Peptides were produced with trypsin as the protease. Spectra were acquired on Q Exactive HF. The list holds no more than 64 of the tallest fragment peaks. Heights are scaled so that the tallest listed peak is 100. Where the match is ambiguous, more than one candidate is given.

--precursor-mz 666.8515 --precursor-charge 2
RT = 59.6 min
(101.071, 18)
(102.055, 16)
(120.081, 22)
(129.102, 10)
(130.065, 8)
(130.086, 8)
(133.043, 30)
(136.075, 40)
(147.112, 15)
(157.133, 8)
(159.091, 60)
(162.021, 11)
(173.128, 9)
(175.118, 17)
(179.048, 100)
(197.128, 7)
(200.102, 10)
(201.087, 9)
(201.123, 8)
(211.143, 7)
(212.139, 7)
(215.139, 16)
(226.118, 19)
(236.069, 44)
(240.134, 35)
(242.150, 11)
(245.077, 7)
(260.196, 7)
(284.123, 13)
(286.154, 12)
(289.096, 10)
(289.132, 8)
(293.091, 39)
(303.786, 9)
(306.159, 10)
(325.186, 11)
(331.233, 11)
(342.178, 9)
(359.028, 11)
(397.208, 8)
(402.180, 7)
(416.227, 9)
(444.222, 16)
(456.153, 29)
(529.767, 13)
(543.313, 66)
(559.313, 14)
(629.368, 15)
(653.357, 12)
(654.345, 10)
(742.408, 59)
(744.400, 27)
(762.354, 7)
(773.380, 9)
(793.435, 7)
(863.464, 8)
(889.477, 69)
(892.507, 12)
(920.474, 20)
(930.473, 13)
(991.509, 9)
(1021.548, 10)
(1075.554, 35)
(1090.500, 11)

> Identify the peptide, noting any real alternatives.
#1 GTVWFAQPDALK, 99%

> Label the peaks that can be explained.
* 889.477 = y8
* 543.313 = y5
* 159.091 = imm. W
* 742.408 = y7
* 1075.554 = y9
* 240.134 = b3-H2O
* 120.081 = imm. F
* 101.071 = imm. Q
* 444.222 = b4
* 147.112 = y1
* 529.767 = y9-NH3++
* 284.123 = int(PDA)
* 653.357 = y6-H2O
* 331.233 = y3
* 129.102 = y1-H2O
* 654.345 = y6-NH3
* 416.227 = a4
* 397.208 = int(PDAL)
* 130.086 = y1-NH3
* 260.196 = y2